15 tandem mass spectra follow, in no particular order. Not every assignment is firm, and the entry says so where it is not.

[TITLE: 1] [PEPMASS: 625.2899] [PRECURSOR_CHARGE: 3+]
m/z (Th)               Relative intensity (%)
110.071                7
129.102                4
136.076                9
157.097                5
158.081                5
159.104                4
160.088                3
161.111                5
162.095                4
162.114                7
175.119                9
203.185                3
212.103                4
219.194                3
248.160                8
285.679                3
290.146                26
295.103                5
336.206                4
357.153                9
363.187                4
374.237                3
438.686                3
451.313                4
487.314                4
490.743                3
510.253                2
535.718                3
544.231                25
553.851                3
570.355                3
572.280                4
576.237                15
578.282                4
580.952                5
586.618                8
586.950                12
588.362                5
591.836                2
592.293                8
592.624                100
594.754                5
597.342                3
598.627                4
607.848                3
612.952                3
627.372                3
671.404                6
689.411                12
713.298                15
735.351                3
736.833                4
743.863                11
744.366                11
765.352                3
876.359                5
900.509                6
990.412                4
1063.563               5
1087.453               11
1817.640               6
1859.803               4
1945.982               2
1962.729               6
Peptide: (+304.21)-S(+79.97)ITTPNYHGNDDR, 80% or (+304.21)-SIT(+79.97)TPNYHGNDDR, 5%
Measured neutral mass: 1872.848 Da
Peak identities, taking the likeliest candidate: 592.624 = prec-H3PO4^3+, 290.146 = y2, 544.231 = y9^2+, 576.237 = y5, 713.298 = y6, 689.411 = b4-H3PO4, 1087.453 = y9, 744.366 = b11-H3PO4^2+ iso1, 743.863 = b11-H3PO4^2+, 136.076 = Y immonium, 175.119 = y1, 357.153 = y6^2+, 110.071 = H immonium, 900.509 = b6-H3PO4, 594.754 = y10^2+, 876.359 = y7, 1063.563 = b7-H3PO4, 588.362 = b3-H3PO4, 487.314 = b2-H3PO4, 990.412 = y8, 212.103 = int. PN, 535.718 = y9-NH3^2+, 438.686 = y7^2+, 735.351 = b10^2+

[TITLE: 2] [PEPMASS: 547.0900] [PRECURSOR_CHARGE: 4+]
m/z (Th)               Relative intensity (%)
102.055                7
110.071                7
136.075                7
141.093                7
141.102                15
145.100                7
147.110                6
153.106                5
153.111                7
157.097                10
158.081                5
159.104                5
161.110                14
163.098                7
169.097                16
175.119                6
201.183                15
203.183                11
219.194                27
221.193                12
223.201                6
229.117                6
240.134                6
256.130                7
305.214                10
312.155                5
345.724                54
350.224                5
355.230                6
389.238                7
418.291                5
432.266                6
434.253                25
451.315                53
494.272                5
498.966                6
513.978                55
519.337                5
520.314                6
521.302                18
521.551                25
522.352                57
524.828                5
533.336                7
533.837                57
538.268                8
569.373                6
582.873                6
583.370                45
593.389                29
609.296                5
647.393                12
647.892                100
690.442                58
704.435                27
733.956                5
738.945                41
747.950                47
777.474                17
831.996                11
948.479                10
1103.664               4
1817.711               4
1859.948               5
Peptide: (+304.21)-EISK(+304.21)VEISPAAK(+304.21) via the M+1 peak, 99%
PTMs: an iTRAQ 8-plex tag on the N-terminus, an iTRAQ 8-plex tag on K4 and an iTRAQ 8-plex tag on K12 | Measured neutral mass: 2184.331 Da (M+1 peak)
Peak identities: 647.892 = b6^2+, 690.442 = y4, 533.837 = b4^2+, 522.352 = y2, 345.724 = y4^2+, 451.315 = y1, 747.950 = b8^2+, 583.370 = b5^2+, 738.945 = b8-H2O^2+, 593.389 = y3, 704.435 = b7^2+, 434.253 = b1, 777.474 = y5, 169.097 = int. PA, 141.102 = int. PA-CO, 831.996 = b10^2+, 305.214 = cleaved tag, 389.238 = y5^2+, 102.055 = E immonium, 256.130 = int. SPA, 229.117 = int. VE, 240.134 = int. PAA, 524.828 = b4-H2O^2+, 519.337 = a2

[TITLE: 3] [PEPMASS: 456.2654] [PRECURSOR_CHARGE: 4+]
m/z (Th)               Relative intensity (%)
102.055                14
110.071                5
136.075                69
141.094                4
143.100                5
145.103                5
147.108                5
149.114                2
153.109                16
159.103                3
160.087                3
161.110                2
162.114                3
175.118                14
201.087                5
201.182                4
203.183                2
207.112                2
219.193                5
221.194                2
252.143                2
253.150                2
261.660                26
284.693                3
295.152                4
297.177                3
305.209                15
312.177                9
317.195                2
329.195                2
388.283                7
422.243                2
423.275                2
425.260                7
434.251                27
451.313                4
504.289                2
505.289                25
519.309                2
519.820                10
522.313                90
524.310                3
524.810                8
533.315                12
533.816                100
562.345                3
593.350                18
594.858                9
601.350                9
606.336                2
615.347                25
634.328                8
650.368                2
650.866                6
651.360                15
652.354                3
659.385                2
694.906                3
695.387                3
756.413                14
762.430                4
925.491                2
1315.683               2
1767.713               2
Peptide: (+304.21)-EAEK(+304.21)YAPLHR, 99%
PTMs: an iTRAQ 8-plex tag on the N-terminus and an iTRAQ 8-plex tag on K4 | Measured neutral mass: 1821.032 Da
Peak identities: 533.816 = b4^2+, 522.313 = y4, 136.075 = Y immonium, 434.251 = b1, 261.660 = y4^2+, 505.289 = b2, 615.347 = b5^2+, 593.350 = y5, 305.209 = cleaved tag, 102.055 = E immonium, 175.118 = y1, 756.413 = y6, 594.858 = y7^2+, 312.177 = y2, 524.810 = b4-H2O^2+, 634.328 = b3, 425.260 = y3, 650.866 = b6^2+, 110.071 = H immonium, 201.087 = int. AE, 295.152 = y2-NH3, 297.177 = y5^2+, 562.345 = int. EK(+304.21), 694.906 = y9^2+, 659.385 = y8^2+, 606.336 = a3, 650.368 = y8-H2O^2+, 253.150 = y4-NH3^2+

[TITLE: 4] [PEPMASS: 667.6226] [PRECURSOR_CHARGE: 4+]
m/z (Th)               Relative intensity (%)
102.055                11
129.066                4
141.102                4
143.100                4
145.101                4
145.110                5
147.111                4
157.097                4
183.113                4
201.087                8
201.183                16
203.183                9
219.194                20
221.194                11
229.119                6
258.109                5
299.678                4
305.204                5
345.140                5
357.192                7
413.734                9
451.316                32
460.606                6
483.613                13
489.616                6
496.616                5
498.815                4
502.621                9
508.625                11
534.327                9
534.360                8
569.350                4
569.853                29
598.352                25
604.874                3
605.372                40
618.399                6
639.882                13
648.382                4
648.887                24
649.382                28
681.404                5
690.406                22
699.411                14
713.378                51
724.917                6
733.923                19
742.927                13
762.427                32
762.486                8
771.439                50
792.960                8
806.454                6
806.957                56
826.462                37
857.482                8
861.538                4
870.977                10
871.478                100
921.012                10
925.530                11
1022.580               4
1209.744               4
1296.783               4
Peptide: (+304.21)-K(+304.21)ASTAAASTSGAEVLDM(+15.99)K(+304.21) via the M+1 peak, 99%
PTMs: an iTRAQ 8-plex tag on the N-terminus, an iTRAQ 8-plex tag on K1, oxidation on M17 and an iTRAQ 8-plex tag on K18 | Measured neutral mass: 2666.461 Da (M+1 peak)
Peak identities: 871.478 = b13^2+, 806.957 = b12^2+, 713.378 = y3, 771.439 = b11^2+, 605.372 = b7^2+, 826.462 = y4, 451.316 = y1, 762.427 = b11-H2O^2+, 569.853 = b6^2+, 649.382 = y3-CH4SO, 598.352 = y2, 648.887 = b8^2+, 690.406 = b9-H2O^2+, 733.923 = b10-H2O^2+, 699.411 = b9^2+, 639.882 = b8-H2O^2+, 742.927 = b10^2+, 102.055 = E immonium, 925.530 = y5, 921.012 = b14^2+, 413.734 = y4^2+, 534.360 = y2-CH4SO, 201.087 = int. AE, 357.192 = y3^2+, 229.119 = int. EV, 258.109 = int. GAE, 345.140 = int. SGAE, 861.538 = y5-CH4SO, 1209.744 = b7, 299.678 = y2^2+, 129.066 = int. GA, 498.815 = b4^2+

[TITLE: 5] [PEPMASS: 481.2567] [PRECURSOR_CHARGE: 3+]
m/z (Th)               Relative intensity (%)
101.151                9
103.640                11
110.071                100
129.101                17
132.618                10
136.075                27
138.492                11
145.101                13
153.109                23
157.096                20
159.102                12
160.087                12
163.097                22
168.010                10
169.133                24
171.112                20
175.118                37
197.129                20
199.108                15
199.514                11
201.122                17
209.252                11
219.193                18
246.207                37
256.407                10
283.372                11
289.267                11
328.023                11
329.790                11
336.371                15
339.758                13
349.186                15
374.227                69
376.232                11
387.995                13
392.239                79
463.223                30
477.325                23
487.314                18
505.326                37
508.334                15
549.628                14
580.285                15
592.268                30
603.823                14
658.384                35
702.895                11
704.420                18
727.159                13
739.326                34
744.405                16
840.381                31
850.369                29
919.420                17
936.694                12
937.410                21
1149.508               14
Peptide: (+304.21)-SIPTFENSSR, 99%
PTMs: an iTRAQ 8-plex tag on the N-terminus | Measured neutral mass: 1440.748 Da
Peak identities: 392.239 = b1, 505.326 = b2, 175.118 = y1, 739.326 = y6, 840.381 = y7, 592.268 = y5, 463.223 = y4, 477.325 = a2, 937.410 = y8, 487.314 = b2-H2O, 919.420 = y8-H2O, 349.186 = y3

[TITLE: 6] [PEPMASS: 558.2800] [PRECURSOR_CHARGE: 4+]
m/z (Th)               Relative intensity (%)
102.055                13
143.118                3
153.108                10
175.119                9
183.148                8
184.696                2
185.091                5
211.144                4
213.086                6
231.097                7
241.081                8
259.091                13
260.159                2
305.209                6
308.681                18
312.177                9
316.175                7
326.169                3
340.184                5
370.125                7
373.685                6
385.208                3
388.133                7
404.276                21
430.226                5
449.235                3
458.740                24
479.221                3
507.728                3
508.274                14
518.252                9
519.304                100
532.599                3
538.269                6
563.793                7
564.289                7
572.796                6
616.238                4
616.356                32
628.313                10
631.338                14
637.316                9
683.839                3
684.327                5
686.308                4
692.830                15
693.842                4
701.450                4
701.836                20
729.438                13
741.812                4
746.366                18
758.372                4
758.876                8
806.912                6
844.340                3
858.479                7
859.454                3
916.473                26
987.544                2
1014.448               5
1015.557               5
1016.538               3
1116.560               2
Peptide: (+304.21)-VDPLEEEVGLDIS(+79.97)HHR via the M+1 peak, 90%
PTMs: an iTRAQ 8-plex tag on the N-terminus and phosphorylation on S13 | Measured neutral mass: 2229.091 Da (M+1 peak)
Peak identities: 519.304 = b2, 616.356 = b3, 916.473 = y8-H3PO4, 458.740 = y8-H3PO4^2+, 404.276 = b1, 701.836 = y12-H3PO4^2+, 746.366 = y6-H3PO4, 508.274 = y9-H3PO4^2+, 631.338 = y5-H3PO4, 259.091 = int. EE, 729.438 = b4, 102.055 = E immonium, 637.316 = y11-H3PO4^2+, 175.119 = y1, 312.177 = y2, 518.252 = y4-H3PO4, 758.876 = y13-H3PO4^2+ iso1, 183.148 = int. PL-CO, 241.081 = int. EE-H2O, 370.125 = int. EEE-H2O, 858.479 = b5, 388.133 = int. EEE, 231.097 = int. EE-CO, 316.175 = y5-H3PO4^2+, 572.796 = y10-H3PO4^2+, 305.209 = cleaved tag, 806.912 = y14-H3PO4^2+, 213.086 = int. DP, 373.685 = y6-H3PO4^2+, 1014.448 = y8, 340.184 = int. PLE, 185.091 = int. DP-CO, 430.226 = y7-H3PO4^2+, 1015.557 = y9-H3PO4, 616.238 = y4, 741.812 = y12-H2O^2+, 701.450 = a4, 758.372 = y13-H3PO4^2+, 686.308 = y11^2+, 211.144 = int. PL, 479.221 = y7^2+, 449.235 = y3, 859.454 = y7-H3PO4, 507.728 = y8^2+, 326.169 = int. DPL, 844.340 = y6, 385.208 = int. VGLD, 987.544 = b6, 1116.560 = b7

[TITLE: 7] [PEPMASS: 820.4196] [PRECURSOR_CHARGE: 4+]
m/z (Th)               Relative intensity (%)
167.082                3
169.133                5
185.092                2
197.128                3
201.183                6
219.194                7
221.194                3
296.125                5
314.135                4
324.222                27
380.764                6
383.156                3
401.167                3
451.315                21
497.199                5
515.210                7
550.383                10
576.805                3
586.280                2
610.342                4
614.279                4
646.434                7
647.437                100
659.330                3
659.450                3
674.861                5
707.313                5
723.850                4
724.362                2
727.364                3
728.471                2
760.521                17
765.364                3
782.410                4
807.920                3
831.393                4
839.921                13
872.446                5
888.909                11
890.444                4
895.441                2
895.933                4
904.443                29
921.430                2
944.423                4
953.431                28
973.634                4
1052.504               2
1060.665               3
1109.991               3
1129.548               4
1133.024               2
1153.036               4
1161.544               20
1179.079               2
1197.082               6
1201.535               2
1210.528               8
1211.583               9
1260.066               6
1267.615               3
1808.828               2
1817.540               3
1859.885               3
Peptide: (+304.21)-RVVSSGS(+79.97)LM(+15.99)ETNDEPSESGGVIPVK(+304.21), 50% or (+304.21)-RVVSS(+79.97)GSLM(+15.99)ETNDEPSESGGVIPVK(+304.21), 30% or (+304.21)-RVVS(+79.97)SGSLM(+15.99)ETNDEPSESGGVIPVK(+304.21), 20%
Measured neutral mass: 3277.649 Da
Peak identities, taking the likeliest candidate: 647.437 = y3, 904.443 = b14-H3PO4^2+, 953.431 = b14^2+, 324.222 = y3^2+, 451.315 = y1, 1161.544 = b20-H3PO4^2+, 760.521 = y4, 839.921 = b13-H3PO4^2+, 888.909 = b13^2+, 550.383 = y2, 1210.528 = b20^2+, 515.210 = int. PSESGG, 1260.066 = b21^2+, 380.764 = y4^2+, 169.133 = int. PV-CO, 296.125 = int. EPS-H2O, 674.861 = b10-H3PO4^2+, 831.393 = b12^2+, 782.410 = b12-H3PO4^2+, 944.423 = b14-H2O^2+, 723.850 = b10^2+, 973.634 = y7, 314.135 = int. EPS, 610.342 = b9-H3PO4^2+, 659.330 = b9^2+, 576.805 = b8-H2O^2+, 659.450 = b3, 1267.615 = b22-H3PO4^2+, 1109.991 = b17^2+, 765.364 = b11-H2O^2+, 1060.665 = y8, 167.082 = int. PS-H2O, 401.167 = int. PSES, 197.128 = int. PV, 728.471 = b4-H2O, 1133.024 = b19-H3PO4^2+, 185.092 = int. PS, 1201.535 = b20-H2O^2+, 724.362 = b10^2+ iso1

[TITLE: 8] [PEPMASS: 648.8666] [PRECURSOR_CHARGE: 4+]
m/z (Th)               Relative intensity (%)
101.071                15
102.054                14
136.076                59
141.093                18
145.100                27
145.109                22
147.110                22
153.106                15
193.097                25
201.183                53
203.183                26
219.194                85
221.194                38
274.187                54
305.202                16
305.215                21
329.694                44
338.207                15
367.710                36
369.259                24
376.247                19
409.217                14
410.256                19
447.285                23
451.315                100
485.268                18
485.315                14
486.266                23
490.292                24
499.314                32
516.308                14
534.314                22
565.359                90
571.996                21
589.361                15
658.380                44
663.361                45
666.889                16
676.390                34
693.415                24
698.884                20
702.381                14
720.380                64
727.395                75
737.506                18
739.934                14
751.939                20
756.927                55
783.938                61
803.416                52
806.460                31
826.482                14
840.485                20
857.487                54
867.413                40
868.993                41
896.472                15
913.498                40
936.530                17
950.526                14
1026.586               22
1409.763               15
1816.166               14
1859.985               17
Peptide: (+304.21)-AASEGPM(+15.99)K(+304.21)GILGYQNK(+304.21), 90% or (+304.21)-AASEGP(+15.99)MK(+304.21)GILGYQNK(+304.21), 5%
PTMs: an iTRAQ 8-plex tag on the N-terminus, oxidation on M7, an iTRAQ 8-plex tag on K8 and an iTRAQ 8-plex tag on K16 | Measured neutral mass: 2591.437 Da
Peak identities, taking the likeliest candidate: 451.315 = y1, 565.359 = y2, 727.395 = b9^2+, 720.380 = b5, 783.938 = b10^2+, 136.076 = Y immonium, 663.361 = b4, 868.993 = b12^2+, 913.498 = y5, 676.390 = y3-NH3, 693.415 = y3, 447.285 = b2, 1026.586 = y6, 534.314 = b3, 305.215 = cleaved tag, 698.884 = b8^2+, 840.485 = b11^2+, 376.247 = b1, 896.472 = y5-NH3, 101.071 = Q immonium, 516.308 = b3-H2O, 102.054 = E immonium, 950.526 = b13^2+

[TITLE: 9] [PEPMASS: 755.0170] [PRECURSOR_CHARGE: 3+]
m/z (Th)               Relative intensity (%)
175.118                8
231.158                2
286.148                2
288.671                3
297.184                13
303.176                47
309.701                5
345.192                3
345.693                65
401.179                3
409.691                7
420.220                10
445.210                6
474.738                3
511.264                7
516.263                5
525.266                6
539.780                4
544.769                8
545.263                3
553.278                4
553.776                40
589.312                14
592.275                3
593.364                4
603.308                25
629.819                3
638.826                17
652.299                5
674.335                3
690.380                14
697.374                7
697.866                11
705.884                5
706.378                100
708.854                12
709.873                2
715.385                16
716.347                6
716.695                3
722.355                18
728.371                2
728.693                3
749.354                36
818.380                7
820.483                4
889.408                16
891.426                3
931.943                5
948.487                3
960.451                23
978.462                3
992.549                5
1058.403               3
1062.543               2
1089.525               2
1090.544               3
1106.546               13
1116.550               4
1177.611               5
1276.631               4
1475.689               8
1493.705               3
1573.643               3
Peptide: (+304.21)-RNN(+0.98)GGSGTGVAAS(+79.97)PSFDQR, 85%
PTMs: an iTRAQ 8-plex tag on the N-terminus, deamidation on N3 and phosphorylation on S13 | Measured neutral mass: 2262.029 Da
Peak identities: 345.693 = b3^2+, 303.176 = y2, 553.776 = b9^2+, 749.354 = y6, 603.308 = b10^2+, 960.451 = y9-H3PO4, 722.355 = prec-H3PO4^3+, 638.826 = b11^2+, 889.408 = y8-H3PO4, 690.380 = b3, 1106.546 = b9, 708.854 = b13-H3PO4^2+, 544.769 = b9-H2O^2+, 175.118 = y1, 1475.689 = y16-H3PO4, 409.691 = y7-H3PO4^2+, 818.380 = y7-H3PO4, 445.210 = y8-H3PO4^2+, 525.266 = b8^2+, 931.943 = b17-H3PO4^2+, 516.263 = b8-H2O^2+, 652.299 = y5, 1116.550 = y11-H3PO4, 1276.631 = b11, 1058.403 = y9, 474.738 = b7^2+, 545.263 = b9-NH3^2+, 1573.643 = y16, 948.487 = b7, 629.819 = b11-H2O^2+, 401.179 = y3-NH3, 674.335 = b12^2+, 286.148 = y2-NH3, 231.158 = b1^2+, 1089.525 = b9-NH3

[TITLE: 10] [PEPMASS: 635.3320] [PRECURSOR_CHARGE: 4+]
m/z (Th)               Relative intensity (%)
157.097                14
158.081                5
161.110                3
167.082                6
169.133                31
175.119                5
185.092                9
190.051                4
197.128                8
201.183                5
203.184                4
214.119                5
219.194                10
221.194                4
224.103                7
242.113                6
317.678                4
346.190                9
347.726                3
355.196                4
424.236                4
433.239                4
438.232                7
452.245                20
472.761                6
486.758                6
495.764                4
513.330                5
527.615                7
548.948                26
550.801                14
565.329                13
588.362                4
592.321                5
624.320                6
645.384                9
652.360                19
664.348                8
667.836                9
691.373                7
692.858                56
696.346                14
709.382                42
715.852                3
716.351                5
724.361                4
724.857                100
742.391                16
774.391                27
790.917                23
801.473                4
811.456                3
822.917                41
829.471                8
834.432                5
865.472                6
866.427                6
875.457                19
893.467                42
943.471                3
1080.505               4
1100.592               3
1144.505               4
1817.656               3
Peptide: (+304.21)-M(+15.99)LSGPSPVGGSM(+15.99)GGYESK(+304.21)R via the M+1 peak, 99%
PTMs: an iTRAQ 8-plex tag on the N-terminus, oxidation on M1, oxidation on M12 and an iTRAQ 8-plex tag on K18 | Measured neutral mass: 2537.299 Da (M+1 peak)
Peak identities: 724.857 = y11^2+, 692.858 = y11-CH4SO^2+, 893.467 = b6, 709.382 = b4, 822.917 = y13^2+, 169.133 = int. PV-CO, 774.391 = y12^2+, 548.948 = y13^3+, 790.917 = y13-CH4SO^2+, 452.245 = b1, 652.360 = b3, 875.457 = b6-H2O, 742.391 = y12-CH4SO^2+, 696.346 = y10^2+, 550.801 = y7^2+, 157.097 = int. VG, 565.329 = b2, 667.836 = y9^2+, 185.092 = int. PS, 645.384 = b4-CH4SO, 664.348 = y10-CH4SO^2+, 829.471 = b6-CH4SO, 197.128 = int. PV, 224.103 = int. SGP-H2O, 438.232 = int. PSPVG, 691.373 = b4-H2O, 866.427 = y14^2+, 865.472 = a6, 167.082 = int. PS-H2O, 242.113 = int. SGP, 624.320 = y8^2+, 716.351 = y11-NH3^2+, 175.119 = y1, 592.321 = y8-CH4SO^2+, 214.119 = int. VGG, 834.432 = y14-CH4SO^2+, 355.196 = int. LSGP, 588.362 = b3-CH4SO, 347.726 = y3^2+, 715.852 = y11-H2O^2+, 943.471 = y16^2+, 1100.592 = y7

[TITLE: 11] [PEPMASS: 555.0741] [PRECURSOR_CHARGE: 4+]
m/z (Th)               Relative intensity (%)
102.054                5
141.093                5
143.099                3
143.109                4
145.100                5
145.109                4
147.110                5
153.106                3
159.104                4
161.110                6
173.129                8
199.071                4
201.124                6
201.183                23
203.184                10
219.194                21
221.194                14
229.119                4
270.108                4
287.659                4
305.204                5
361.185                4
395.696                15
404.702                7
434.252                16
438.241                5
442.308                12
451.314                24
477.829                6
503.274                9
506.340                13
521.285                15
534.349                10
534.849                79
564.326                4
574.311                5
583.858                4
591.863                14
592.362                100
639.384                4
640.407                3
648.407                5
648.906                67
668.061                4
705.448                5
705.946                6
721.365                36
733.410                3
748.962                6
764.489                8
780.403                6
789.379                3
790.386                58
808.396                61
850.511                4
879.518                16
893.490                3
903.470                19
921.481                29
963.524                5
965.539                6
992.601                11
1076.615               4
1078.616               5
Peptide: (+304.21)-ESAQ(+0.98)SIIDGGAK(+304.21)K(+304.21), 90%
PTMs: an iTRAQ 8-plex tag on the N-terminus, deamidation on Q4, an iTRAQ 8-plex tag on K12 and an iTRAQ 8-plex tag on K13 | Measured neutral mass: 2216.267 Da
Peak identities: 592.362 = y6^2+, 534.849 = y5^2+, 648.906 = y7^2+, 808.396 = b5, 790.386 = b5-H2O, 721.365 = b4, 921.481 = b6, 451.314 = y1, 903.470 = b6-H2O, 434.252 = b1, 521.285 = b2, 506.340 = y4^2+, 442.308 = y2^2+, 503.274 = b2-H2O, 173.129 = int. SI-CO, 705.946 = y8^2+ iso1, 780.403 = a5, 477.829 = y3^2+, 748.962 = y9^2+, 201.124 = int. SI, 574.311 = b3-H2O, 705.448 = y8^2+, 102.054 = E immonium, 564.326 = a3, 229.119 = int. ID, 893.490 = a6

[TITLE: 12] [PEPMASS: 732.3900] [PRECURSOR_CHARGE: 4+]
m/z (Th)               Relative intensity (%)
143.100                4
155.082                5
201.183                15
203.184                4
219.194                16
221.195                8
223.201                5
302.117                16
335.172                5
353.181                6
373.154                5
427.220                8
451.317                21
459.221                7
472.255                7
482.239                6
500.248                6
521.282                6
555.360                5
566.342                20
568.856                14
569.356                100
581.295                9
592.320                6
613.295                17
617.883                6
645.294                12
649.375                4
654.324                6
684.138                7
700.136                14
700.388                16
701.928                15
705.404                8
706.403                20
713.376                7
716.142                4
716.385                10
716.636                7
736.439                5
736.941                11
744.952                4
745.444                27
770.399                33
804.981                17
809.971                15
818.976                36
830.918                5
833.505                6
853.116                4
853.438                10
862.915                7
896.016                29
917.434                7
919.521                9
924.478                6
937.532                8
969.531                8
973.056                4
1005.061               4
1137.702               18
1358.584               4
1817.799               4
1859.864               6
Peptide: (+304.21)-SEALK(+304.21)PPASFPGM(+15.99)AM(+15.99)GM(+15.99)DK(+304.21) via the M+1 peak, 95%
PTMs: an iTRAQ 8-plex tag on the N-terminus, an iTRAQ 8-plex tag on K5, oxidation on M13, oxidation on M15, oxidation on M17 and an iTRAQ 8-plex tag on K19 | Measured neutral mass: 2925.531 Da (M+1 peak)
Peak identities: 569.356 = b5^2+, 818.976 = b10^2+, 770.399 = y4, 896.016 = b12^2+, 745.444 = b9^2+, 451.317 = y1, 706.403 = y4-CH4SO, 566.342 = y2, 1137.702 = b5, 613.295 = y9-CH4SO^2+, 302.117 = int. PGM(+15.99), 809.971 = b10-H2O^2+, 701.928 = b8^2+, 645.294 = y9^2+, 736.941 = b9-H2O^2+ iso1, 853.438 = y5-CH4SO, 716.385 = prec-CH4SO^4+ iso1, 969.531 = b13^2+, 705.404 = b4, 427.220 = y5-CH4SO^2+, 716.636 = prec-CH4SO^4+ iso2, 713.376 = y3, 459.221 = y5^2+, 917.434 = y5, 592.320 = b3, 924.478 = y6-CH4SO, 617.883 = b6^2+, 521.282 = b2, 500.248 = int. PPASF, 353.181 = int. PPAS, 373.154 = int. PGM(+15.99)A, 736.439 = b9-H2O^2+, 155.082 = int. PG, 716.142 = prec-CH4SO^4+, 649.375 = y3-CH4SO

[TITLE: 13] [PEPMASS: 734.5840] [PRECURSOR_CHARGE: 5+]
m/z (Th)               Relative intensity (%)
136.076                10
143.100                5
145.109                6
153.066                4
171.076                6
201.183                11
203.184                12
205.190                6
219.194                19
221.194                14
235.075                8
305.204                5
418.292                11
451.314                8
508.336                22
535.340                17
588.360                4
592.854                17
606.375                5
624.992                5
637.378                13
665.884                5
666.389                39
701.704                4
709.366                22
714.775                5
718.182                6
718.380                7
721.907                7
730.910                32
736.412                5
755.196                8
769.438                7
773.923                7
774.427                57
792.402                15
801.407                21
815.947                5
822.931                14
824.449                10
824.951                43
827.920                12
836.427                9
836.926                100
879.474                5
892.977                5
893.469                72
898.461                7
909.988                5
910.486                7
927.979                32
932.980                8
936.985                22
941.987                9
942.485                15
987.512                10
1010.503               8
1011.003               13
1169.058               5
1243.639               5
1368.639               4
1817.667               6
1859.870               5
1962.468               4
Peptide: (+304.21)-LTSYFETRDPSALSM(+15.99)TSEFDK(+304.21)EGK(+304.21) via the M+1 peak, 99%
PTMs: an iTRAQ 8-plex tag on the N-terminus, oxidation on M15, an iTRAQ 8-plex tag on K21 and an iTRAQ 8-plex tag on K24 | Measured neutral mass: 3667.884 Da (M+1 peak)
Peak identities: 836.926 = b12^2+, 893.469 = b13^2+, 774.427 = y8^2+, 824.951 = y9^2+, 666.389 = y6^2+, 730.910 = y7^2+, 927.979 = b14-H2O^2+, 508.336 = y2, 936.985 = b14^2+, 709.366 = b9^2+, 801.407 = b11^2+, 592.854 = y5^2+, 535.340 = y4^2+, 942.485 = y11^2+ iso1, 792.402 = b11-H2O^2+, 637.378 = y3, 1011.003 = b15^2+ iso1, 827.920 = b12-H2O^2+, 418.292 = b1, 136.076 = Y immonium, 824.449 = int. EFDK(+304.21), 941.987 = y11^2+, 1010.503 = b15^2+, 451.314 = y1, 932.980 = y11-H2O^2+, 235.075 = int. SM(+15.99), 898.461 = y10^2+, 910.486 = y11-CH4SO^2+ iso1, 721.907 = y7-H2O^2+, 769.438 = b4, 909.988 = y11-CH4SO^2+, 606.375 = b3, 815.947 = y9-H2O^2+, 1169.058 = b18^2+, 588.360 = b3-H2O

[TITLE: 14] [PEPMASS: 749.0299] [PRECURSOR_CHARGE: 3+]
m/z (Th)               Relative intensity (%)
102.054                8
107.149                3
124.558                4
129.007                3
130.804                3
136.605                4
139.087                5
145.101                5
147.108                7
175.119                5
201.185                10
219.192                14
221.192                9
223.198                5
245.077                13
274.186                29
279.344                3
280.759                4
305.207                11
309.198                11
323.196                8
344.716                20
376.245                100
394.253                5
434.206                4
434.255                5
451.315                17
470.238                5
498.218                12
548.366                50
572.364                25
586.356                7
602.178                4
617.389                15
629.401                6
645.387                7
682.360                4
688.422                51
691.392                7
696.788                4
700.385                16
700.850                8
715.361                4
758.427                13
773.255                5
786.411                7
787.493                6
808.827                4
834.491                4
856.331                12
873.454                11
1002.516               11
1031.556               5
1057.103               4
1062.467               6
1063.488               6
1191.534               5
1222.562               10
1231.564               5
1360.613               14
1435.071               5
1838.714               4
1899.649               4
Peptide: (+304.21)-APVGEDENDEVAS(+79.97)PK(+304.21), 99%
PTMs: an iTRAQ 8-plex tag on the N-terminus, phosphorylation on S13 and an iTRAQ 8-plex tag on K15 | Measured neutral mass: 2244.068 Da
Peak identities: 376.245 = b1, 688.422 = y4-H3PO4, 548.366 = y2, 572.364 = b3, 344.716 = y4-H3PO4^2+, 451.315 = y1, 617.389 = y3-H3PO4, 1360.613 = b10, 245.077 = int. ED, 758.427 = b5, 498.218 = int. PVGED, 873.454 = b6, 309.198 = y3-H3PO4^2+, 305.207 = cleaved tag, 102.054 = E immonium, 787.493 = y5-H3PO4, 1031.556 = y7-H3PO4, 394.253 = y5-H3PO4^2+, 1231.564 = b9, 715.361 = y3

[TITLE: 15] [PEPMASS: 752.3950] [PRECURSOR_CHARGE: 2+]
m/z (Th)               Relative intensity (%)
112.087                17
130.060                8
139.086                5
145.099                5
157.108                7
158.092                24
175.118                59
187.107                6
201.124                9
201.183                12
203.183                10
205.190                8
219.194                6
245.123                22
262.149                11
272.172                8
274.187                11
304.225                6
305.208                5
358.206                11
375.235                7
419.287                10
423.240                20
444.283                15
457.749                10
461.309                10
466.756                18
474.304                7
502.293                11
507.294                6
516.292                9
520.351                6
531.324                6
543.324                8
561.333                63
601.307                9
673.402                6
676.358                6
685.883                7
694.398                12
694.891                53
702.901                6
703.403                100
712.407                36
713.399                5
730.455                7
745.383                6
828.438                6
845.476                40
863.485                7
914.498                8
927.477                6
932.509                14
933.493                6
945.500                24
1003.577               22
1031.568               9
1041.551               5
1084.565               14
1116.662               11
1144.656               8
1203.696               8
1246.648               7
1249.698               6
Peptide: (+304.21)-RSIS(+79.97)DSVLSR, 90% or (+304.21)-RS(+79.97)ISDSVLSR, 5%
PTMs: an iTRAQ 8-plex tag on the N-terminus and phosphorylation on S4 | Measured neutral mass: 1502.775 Da
Peak identities, taking the likeliest candidate: 703.403 = prec-H3PO4^2+, 561.333 = y5, 175.118 = y1, 845.476 = b5-H3PO4, 158.092 = y1-NH3, 945.500 = y9-H3PO4, 245.123 = y2-NH3, 423.240 = b5-H3PO4^2+, 466.756 = b6-H3PO4^2+, 112.087 = R-NH3 immonium, 932.509 = b6-H3PO4, 262.149 = y2, 358.206 = y3-NH3, 461.309 = b1, 516.292 = b7-H3PO4^2+, 1031.568 = b7-H3PO4, 201.124 = int. SI, 543.324 = y5-H2O, 272.172 = y5-H2O^2+, 1144.656 = b8-H3PO4, 730.455 = b4-H3PO4, 375.235 = y3, 474.304 = y4, 157.108 = y1-H2O, 187.107 = int. SV, 676.358 = y6, 745.383 = y7-H3PO4, 828.438 = b4, 531.324 = b2-NH3, 520.351 = a2, 305.208 = cleaved tag

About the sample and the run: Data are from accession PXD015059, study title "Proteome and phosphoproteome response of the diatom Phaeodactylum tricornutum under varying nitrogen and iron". The origin of the sample is Phaeodactylum tricornutum. The diatom Phaeodactylum tricornutum was grown under varying iron levels over a diel cycle, or under short-term nitrogen changes with different nitrogen sources. The proteome and phosphoproteome were profiled with iTRAQ labelling to find phosphorylation changes tied to nutrient status. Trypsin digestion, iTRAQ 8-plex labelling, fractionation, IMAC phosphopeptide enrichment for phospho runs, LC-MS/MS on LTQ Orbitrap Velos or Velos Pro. Measurements were performed with LTQ Orbitrap Velos as the instrument.